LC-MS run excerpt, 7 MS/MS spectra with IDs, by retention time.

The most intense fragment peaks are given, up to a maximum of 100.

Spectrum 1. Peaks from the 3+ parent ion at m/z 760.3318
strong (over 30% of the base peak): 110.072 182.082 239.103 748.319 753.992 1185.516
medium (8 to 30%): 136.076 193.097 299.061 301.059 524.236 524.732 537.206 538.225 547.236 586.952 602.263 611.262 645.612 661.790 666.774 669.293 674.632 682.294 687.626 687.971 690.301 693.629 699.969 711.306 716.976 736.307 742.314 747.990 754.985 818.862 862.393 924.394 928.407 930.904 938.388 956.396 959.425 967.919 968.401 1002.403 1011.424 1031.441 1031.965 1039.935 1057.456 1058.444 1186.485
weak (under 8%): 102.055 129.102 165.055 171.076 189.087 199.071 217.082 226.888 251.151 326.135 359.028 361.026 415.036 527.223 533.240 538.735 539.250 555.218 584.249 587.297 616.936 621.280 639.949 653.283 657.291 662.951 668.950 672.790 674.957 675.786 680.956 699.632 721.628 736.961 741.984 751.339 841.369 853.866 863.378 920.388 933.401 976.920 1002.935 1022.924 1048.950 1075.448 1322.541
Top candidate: ESGSGHSSGLGHQESRSGQSSGY at M+1
Reliability: high, 99%
Also possible: nothing close
Formula: C89H136N32O39
Residues the ladder does not order: S8-L10, R16-Q19
Annotation:
| m/z | ion |
|---|---|
| 102.055 | a1 |
| 110.072 | immonium H |
| 136.076 | immonium Y |
| 182.082 | y1 |
| 189.087 | a2 |
| 199.071 | b2-H2O |
| 217.082 | b2 |
| 239.103 | y2 |
| 326.135 | y3 |
| 527.223 | a6 |
| 537.206 | b6-H2O |
| 538.225 | b12-H2O^2 |
| 547.236 | b12^2 |
| 555.218 | b6 |
| 584.249 | y11-H2O^2 |
| 602.263 | b13-H2O^2 |
| 611.262 | b13^2 |
| 653.283 | y12-NH3^2 |
| 661.790 | y12^2 |
| 666.774 | b14-H2O^2 |
| 675.786 | b14^2 |
| 687.971 | y21^3 |
| 690.301 | y13^2 |
| 716.976 | y22^3 |
| 753.992 | prec-H2O^3 |
| 818.862 | y16^2 |
| 841.369 | y8 |
| 853.866 | y17-NH3^2 |
| 862.393 | y17^2 |
| 924.394 | b19-H2O^2 |
| 928.407 | y9 |
| 930.904 | y18^2 |
| 933.401 | b19^2 |
| 938.388 | b11-H2O |
| 956.396 | b11 |
| 959.425 | y19^2 |
| 967.919 | b20-H2O^2 |
| 968.401 | b20-NH3^2 |
| 976.920 | b20^2 |
| 1002.935 | y20^2 |
| 1011.424 | b21-H2O^2 |
| 1022.924 | y21-NH3^2 |
| 1031.441 | y21^2 |
| 1039.935 | b22-H2O^2 |
| 1048.950 | b22^2 |
| 1057.456 | y10 |
| 1075.448 | b12-H2O |
| 1185.516 | y11 |

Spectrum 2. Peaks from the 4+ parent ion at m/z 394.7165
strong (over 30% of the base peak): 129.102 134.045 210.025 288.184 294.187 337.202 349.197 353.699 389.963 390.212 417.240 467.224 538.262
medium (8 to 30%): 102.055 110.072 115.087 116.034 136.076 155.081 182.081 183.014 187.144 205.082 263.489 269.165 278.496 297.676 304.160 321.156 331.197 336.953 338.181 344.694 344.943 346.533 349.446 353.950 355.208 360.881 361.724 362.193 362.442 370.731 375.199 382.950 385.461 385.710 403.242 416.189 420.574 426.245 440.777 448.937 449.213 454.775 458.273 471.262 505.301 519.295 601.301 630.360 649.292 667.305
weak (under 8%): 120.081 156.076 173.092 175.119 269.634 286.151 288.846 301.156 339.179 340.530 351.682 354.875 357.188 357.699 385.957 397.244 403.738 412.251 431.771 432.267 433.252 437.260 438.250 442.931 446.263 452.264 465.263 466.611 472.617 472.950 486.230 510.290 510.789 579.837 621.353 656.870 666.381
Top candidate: EARVRKPAEAERY at M+1
Reliability: high, 99%
Also possible: nothing close
Formula: C67H111N23O21
Residues the ladder does not order: E1-R3, V4-K6, P7-A8
Annotation:
| m/z | ion |
|---|---|
| 102.055 | a1 |
| 136.076 | immonium Y |
| 173.092 | a2 |
| 182.081 | y1 |
| 269.634 | y4^2 |
| 297.676 | b5-H2O^2 |
| 321.156 | y2-NH3 |
| 338.181 | y2 |
| 339.179 | b3-H2O |
| 346.533 | b9^3 |
| 357.188 | b3 |
| 361.724 | b6-H2O^2 |
| 370.731 | b6^2 |
| 389.963 | prec-H2O^4 |
| 390.212 | prec-NH3^4 |
| 438.250 | b4-H2O |
| 446.263 | b8-NH3^2 |
| 449.213 | y3-H2O |
| 454.775 | b8^2 |
| 465.263 | b12^3 |
| 467.224 | y3 |
| 486.230 | int EAER |
| 510.290 | b9-H2O^2 |
| 510.789 | b9-H2O^2 M+1 |
| 519.295 | b9^2 |
| 538.262 | y4 |
| 649.292 | y5-H2O |
| 667.305 | y5 |

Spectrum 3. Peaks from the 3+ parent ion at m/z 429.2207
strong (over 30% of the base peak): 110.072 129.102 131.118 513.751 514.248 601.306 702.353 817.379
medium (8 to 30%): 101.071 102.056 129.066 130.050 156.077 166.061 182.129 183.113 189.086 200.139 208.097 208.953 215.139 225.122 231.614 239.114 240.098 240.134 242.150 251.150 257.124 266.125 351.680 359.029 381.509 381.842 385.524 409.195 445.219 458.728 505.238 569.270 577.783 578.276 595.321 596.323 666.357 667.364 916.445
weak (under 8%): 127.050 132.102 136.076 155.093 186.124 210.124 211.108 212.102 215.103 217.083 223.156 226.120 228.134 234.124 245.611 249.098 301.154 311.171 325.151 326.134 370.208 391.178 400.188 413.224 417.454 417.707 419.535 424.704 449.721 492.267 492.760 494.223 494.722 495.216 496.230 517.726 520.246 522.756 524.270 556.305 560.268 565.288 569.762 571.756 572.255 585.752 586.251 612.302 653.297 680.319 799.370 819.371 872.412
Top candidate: LQQVDTSTRTH
Reliability: high, 99%
Also possible: nothing close
Formula: C52H88N18O20
Residues the ladder does not order: L1-Q2, S7-T8
Annotation:
| m/z | ion |
|---|---|
| 101.071 | immonium Q |
| 110.072 | immonium H |
| 129.066 | y2^2 |
| 156.077 | y1 |
| 189.086 | int TS |
| 200.139 | int QV-CO |
| 215.103 | int VD |
| 217.083 | int DT |
| 225.122 | b2-NH3 |
| 228.134 | int QV |
| 239.114 | y2-H2O |
| 242.150 | b2 |
| 257.124 | y2 |
| 301.154 | y5^2 |
| 351.680 | y6^2 |
| 370.208 | b3 |
| 400.188 | y7-H2O^2 |
| 409.195 | y7^2 |
| 413.224 | y3 |
| 449.721 | y8-H2O^2 |
| 458.728 | y8^2 |
| 513.751 | y9-H2O^2 |
| 514.248 | y9-NH3^2 |
| 522.756 | y9^2 |
| 577.783 | y10-H2O^2 |
| 578.276 | y10-NH3^2 |
| 601.306 | y5 |
| 702.353 | y6 |
| 799.370 | y7-H2O |
| 817.379 | y7 |
| 916.445 | y8 |

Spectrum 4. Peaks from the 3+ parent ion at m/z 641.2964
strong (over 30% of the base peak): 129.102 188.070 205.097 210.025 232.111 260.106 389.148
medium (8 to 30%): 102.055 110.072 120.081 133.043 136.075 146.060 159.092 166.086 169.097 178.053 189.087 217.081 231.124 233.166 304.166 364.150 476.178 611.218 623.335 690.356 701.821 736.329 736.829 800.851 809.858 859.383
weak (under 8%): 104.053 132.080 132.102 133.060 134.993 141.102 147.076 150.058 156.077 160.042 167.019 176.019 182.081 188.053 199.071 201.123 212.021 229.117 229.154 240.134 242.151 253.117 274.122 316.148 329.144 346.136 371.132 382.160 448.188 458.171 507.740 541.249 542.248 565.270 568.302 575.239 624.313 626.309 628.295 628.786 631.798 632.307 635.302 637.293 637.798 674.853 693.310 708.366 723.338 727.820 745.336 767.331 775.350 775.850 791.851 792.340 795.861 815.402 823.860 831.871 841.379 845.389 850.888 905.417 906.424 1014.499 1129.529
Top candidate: IKRC[Carbamidomethyl]QEAQN[Deamidated]GSESEVW
Reliability: high, 98%
Also possible: nothing close
Formula: C79H124N24O30S
Residues the ladder does not order: I1-Q8
Annotation:
| m/z | ion |
|---|---|
| 102.055 | immonium E |
| 133.043 | immonium C(cam) |
| 159.092 | immonium W |
| 205.097 | y1 |
| 304.166 | y2 |
| 565.270 | b9^2 |
| 628.295 | b11-H2O^2 |
| 628.786 | b11-NH3^2 |
| 635.302 | prec-H2O^3 |
| 637.293 | b11^2 |
| 637.798 | b11^2 M+1 |
| 693.310 | b12-NH3^2 |
| 701.821 | b12^2 |
| 736.329 | y6 |
| 736.829 | b13-NH3^2 |
| 745.336 | b13^2 |
| 800.851 | b14-H2O^2 |
| 809.858 | b14^2 |
| 850.888 | b15-NH3^2 |
| 859.383 | b15^2 |
| 1014.499 | b8 |
| 1129.529 | b9 |

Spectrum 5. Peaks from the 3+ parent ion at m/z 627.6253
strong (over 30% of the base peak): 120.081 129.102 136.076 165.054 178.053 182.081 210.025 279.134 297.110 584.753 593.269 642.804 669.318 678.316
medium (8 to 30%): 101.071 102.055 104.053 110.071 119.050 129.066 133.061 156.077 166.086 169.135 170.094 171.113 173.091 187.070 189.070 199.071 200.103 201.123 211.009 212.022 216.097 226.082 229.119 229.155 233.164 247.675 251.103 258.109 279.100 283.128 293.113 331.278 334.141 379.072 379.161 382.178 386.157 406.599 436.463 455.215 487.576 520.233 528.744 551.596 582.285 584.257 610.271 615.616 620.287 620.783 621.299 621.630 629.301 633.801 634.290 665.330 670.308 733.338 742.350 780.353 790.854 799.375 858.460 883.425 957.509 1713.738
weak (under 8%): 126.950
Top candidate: QKRHDDFEEVAQNTY at M+1
Reliability: high, 99%
Also possible: nothing close
Formula: C80H118N24O29
Residues the ladder does not order: Q1-E8
Annotation:
| m/z | ion |
|---|---|
| 101.071 | a1 |
| 102.055 | immonium E |
| 110.071 | immonium H |
| 120.081 | b2-H2O^2 |
| 136.076 | immonium Y |
| 182.081 | y1 |
| 283.128 | y2 |
| 379.161 | y3-H2O |
| 382.178 | b6-NH3^2 |
| 455.215 | b7-H2O^2 |
| 520.233 | b8-NH3^2 |
| 528.744 | b8^2 |
| 584.257 | b9-H2O^2 |
| 584.753 | b9-NH3^2 |
| 593.269 | b9^2 |
| 621.299 | prec-H2O^3 |
| 621.630 | prec-H2O^3 M+1 |
| 633.801 | b10-H2O^2 |
| 634.290 | b10-NH3^2 |
| 642.804 | b10^2 |
| 669.318 | b11-H2O^2 |
| 678.316 | b11^2 |
| 733.338 | b12-H2O^2 |
| 742.350 | b12^2 |
| 790.854 | b13-NH3^2 |
| 799.375 | b13^2 |

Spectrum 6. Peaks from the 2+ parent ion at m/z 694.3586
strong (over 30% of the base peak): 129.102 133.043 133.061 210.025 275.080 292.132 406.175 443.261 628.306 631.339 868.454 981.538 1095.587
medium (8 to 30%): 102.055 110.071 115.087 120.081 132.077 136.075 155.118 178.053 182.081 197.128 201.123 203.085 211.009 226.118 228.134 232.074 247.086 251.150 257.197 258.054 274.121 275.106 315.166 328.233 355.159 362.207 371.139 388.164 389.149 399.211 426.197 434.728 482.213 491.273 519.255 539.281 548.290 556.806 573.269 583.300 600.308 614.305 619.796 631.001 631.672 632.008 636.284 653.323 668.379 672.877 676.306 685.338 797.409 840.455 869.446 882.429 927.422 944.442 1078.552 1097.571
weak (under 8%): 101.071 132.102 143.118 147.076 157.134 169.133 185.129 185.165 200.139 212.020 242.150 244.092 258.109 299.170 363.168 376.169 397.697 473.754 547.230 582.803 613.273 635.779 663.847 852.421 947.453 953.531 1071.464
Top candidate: KKADPQEAINC[Carbamidomethyl]L at M+1
Reliability: high, 99%
Also possible: nothing close
Formula: C58H99N17O20S
Residues the ladder does not order: P5-Q6
Annotation:
| m/z | ion |
|---|---|
| 101.071 | immonium Q |
| 102.055 | immonium E |
| 132.102 | y1 |
| 133.043 | immonium C(cam) |
| 257.197 | b2 |
| 274.121 | y2-H2O |
| 292.132 | y2 |
| 299.170 | int AIN |
| 315.166 | int KAD |
| 328.233 | b3 |
| 355.159 | int PQE |
| 388.164 | y3-H2O |
| 389.149 | y3-NH3 |
| 399.211 | b7^2 |
| 406.175 | y3 |
| 426.197 | int PQEA |
| 434.728 | b8^2 |
| 443.261 | b4 |
| 491.273 | b9^2 |
| 519.255 | y4 |
| 539.281 | b10-H2O^2 |
| 548.290 | b10^2 |
| 573.269 | y5-NH3 |
| 619.796 | b11-NH3^2 |
| 628.306 | b11^2 |
| 653.323 | int PQEAIN |
| 668.379 | b6 |
| 685.338 | prec-NH3^2 |
| 797.409 | b7 |
| 840.455 | a8 |
| 868.454 | b8 |
| 927.422 | y8-NH3 |
| 944.442 | y8 |
| 981.538 | b9 |
| 1078.552 | b10-NH3 |
| 1095.587 | b10 |

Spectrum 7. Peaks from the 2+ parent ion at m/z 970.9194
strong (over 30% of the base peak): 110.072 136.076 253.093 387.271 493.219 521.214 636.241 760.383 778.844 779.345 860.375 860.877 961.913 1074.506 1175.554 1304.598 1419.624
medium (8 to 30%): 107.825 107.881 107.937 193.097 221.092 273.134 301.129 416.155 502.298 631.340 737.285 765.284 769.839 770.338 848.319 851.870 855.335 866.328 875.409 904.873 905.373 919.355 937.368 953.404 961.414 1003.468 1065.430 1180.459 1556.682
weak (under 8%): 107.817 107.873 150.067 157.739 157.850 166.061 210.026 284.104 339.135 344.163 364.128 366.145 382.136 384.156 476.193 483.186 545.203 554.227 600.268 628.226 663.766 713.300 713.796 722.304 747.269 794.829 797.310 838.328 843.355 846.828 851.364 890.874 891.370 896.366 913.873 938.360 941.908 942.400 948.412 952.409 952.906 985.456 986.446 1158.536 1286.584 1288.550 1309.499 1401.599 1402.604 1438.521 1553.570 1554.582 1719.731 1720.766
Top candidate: GYYHDETAQDEEDRVL at M+1
Reliability: high, 99%
Also possible: nothing close
Formula: C82H118N22O33
Residues the ladder does not order: none
Annotation:
| m/z | ion |
|---|---|
| 110.072 | immonium H |
| 136.076 | immonium Y |
| 193.097 | a2 |
| 221.092 | b2 |
| 253.093 | int HD |
| 273.134 | int YH-CO |
| 301.129 | int YH |
| 364.128 | int HDE-H2O |
| 366.145 | b3-H2O |
| 382.136 | int HDE |
| 384.156 | b3 |
| 387.271 | y3 |
| 416.155 | int YHD |
| 483.186 | int HDET |
| 493.219 | a4 |
| 502.298 | y4 |
| 521.214 | b4 |
| 545.203 | int YHDE |
| 631.340 | y5 |
| 636.241 | b5 |
| 737.285 | a6 |
| 747.269 | b6-H2O |
| 760.383 | y6 |
| 765.284 | b6 |
| 769.839 | y13-H2O^2 |
| 770.338 | y13-NH3^2 |
| 778.844 | y13^2 |
| 779.345 | y13^2 M+1 |
| 846.828 | b14-NH3^2 |
| 848.319 | b7-H2O |
| 851.364 | y14-H2O^2 |
| 851.870 | y14-NH3^2 |
| 855.335 | b14^2 |
| 860.375 | y14^2 |
| 860.877 | y14^2 M+1 |
| 866.328 | b7 |
| 875.409 | y7 |
| 896.366 | b15-NH3^2 |
| 904.873 | b15^2 |
| 905.373 | b15^2 M+1 |
| 919.355 | b8-H2O |
| 937.368 | b8 |
| 941.908 | y15^2 |
| 961.414 | prec-H2O^2 |
| 961.913 | prec-NH3^2 |
| 985.456 | y8-H2O |
| 986.446 | y8-NH3 |
| 1003.468 | y8 |
| 1065.430 | b9 |
| 1074.506 | y9 |
| 1158.536 | y10-NH3 |
| 1175.554 | y10 |
| 1180.459 | b10 |
| 1286.584 | y11-H2O |
| 1304.598 | y11 |
| 1309.499 | b11 |
| 1402.604 | y12-NH3 |
| 1419.624 | y12 |
| 1553.570 | b13 |
| 1554.582 | b13 M+1 |
| 1556.682 | y13 |
| 1719.731 | y14 |

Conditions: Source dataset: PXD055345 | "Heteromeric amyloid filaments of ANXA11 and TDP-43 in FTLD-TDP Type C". In terms of species, the sample is from Homo sapiens. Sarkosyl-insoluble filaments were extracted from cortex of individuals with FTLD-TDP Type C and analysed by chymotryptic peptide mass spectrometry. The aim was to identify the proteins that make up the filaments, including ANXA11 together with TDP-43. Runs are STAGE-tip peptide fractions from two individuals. Sample conditions: material: prefrontal cortex, sarkosyl-insoluble filament extract; clinical group: FTLD-TDP type C; extract: sarkosyl-insoluble, chymotrypsin digest; fraction: 1. Cleaved with chymotrypsin. Spectra were recorded on Q Exactive Plus using HCD fragmentation.